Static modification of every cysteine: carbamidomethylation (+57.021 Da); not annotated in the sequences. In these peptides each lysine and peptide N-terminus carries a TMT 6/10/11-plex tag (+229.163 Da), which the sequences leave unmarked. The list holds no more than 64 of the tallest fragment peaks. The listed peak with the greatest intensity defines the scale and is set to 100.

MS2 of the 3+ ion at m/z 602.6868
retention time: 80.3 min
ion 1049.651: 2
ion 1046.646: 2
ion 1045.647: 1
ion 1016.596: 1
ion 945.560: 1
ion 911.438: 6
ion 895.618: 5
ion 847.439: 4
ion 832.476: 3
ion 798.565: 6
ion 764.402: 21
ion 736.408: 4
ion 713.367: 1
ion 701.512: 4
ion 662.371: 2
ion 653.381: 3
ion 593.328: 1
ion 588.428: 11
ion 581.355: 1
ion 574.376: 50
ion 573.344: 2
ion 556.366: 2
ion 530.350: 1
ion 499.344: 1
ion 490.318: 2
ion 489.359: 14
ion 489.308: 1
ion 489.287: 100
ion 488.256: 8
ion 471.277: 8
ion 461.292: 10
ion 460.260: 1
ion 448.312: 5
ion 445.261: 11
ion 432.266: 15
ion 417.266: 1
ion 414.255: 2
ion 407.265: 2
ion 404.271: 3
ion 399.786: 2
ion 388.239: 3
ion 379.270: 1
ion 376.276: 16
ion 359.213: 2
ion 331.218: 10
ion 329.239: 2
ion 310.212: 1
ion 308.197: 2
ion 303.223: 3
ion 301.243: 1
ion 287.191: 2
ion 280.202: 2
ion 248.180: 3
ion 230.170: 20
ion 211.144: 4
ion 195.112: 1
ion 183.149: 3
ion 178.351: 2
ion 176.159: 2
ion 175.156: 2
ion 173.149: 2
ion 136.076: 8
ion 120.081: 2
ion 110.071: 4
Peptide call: EELYM[Oxidation]PPLVIK, 99%
Calculated monoisotopic mass: 1805.0414 Da
Precursor neutral mass: 1805.039 Da
Peak identities:
ion 1049.651: 2 unassigned
ion 1046.646: 2 unassigned
ion 1045.647: 1 unassigned
ion 1016.596: 1 unassigned
ion 945.560: 1 unassigned
ion 911.438: 6 b5
ion 895.618: 5 y6
ion 847.439: 4 b5-CH4SO
ion 832.476: 3 unassigned
ion 798.565: 6 y5
ion 764.402: 21 b4
ion 736.408: 4 a4
ion 713.367: 1 unassigned
ion 701.512: 4 y4
ion 662.371: 2 unassigned
ion 653.381: 3 unassigned
ion 593.328: 1 unassigned
ion 588.428: 11 y3
ion 581.355: 1 prec-CH4SO+++
ion 574.376: 50 unassigned
ion 573.344: 2 a3
ion 556.366: 2 unassigned
ion 530.350: 1 unassigned
ion 499.344: 1 unassigned
ion 490.318: 2 unassigned
ion 489.359: 14 y2
ion 489.308: 1 unassigned
ion 489.287: 100 unassigned
ion 488.256: 8 b2
ion 471.277: 8 unassigned
ion 461.292: 10 unassigned
ion 460.260: 1 a2
ion 448.312: 5 y6++
ion 445.261: 11 unassigned
ion 432.266: 15 unassigned
ion 417.266: 1 unassigned
ion 414.255: 2 unassigned
ion 407.265: 2 int PPLV
ion 404.271: 3 unassigned
ion 399.786: 2 y5++
ion 388.239: 3 unassigned
ion 379.270: 1 unassigned
ion 376.276: 16 y1
ion 359.213: 2 b1
ion 331.218: 10 a1
ion 329.239: 2 unassigned
ion 310.212: 1 int PLV
ion 308.197: 2 int PPL
ion 303.223: 3 unassigned
ion 301.243: 1 unassigned
ion 287.191: 2 unassigned
ion 280.202: 2 unassigned
ion 248.180: 3 unassigned
ion 230.170: 20 whole tag
ion 211.144: 4 unassigned
ion 195.112: 1 unassigned
ion 183.149: 3 unassigned
ion 178.351: 2 unassigned
ion 176.159: 2 unassigned
ion 175.156: 2 unassigned
ion 173.149: 2 unassigned
ion 136.076: 8 Y immonium
ion 120.081: 2 unassigned
ion 110.071: 4 unassigned

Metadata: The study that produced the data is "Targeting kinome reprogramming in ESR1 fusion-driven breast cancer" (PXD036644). Species listed for the study: Homo sapiens and Mus musculus. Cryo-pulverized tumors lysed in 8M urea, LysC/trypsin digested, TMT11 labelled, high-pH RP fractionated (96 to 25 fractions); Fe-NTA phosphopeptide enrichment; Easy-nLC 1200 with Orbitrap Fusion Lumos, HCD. Sample conditions: material: patient-derived xenograft tumor; clinical group: ER-positive breast cancer; fraction: 04. Peptides were produced with trypsin as the protease. Fragmentation mode: HCD.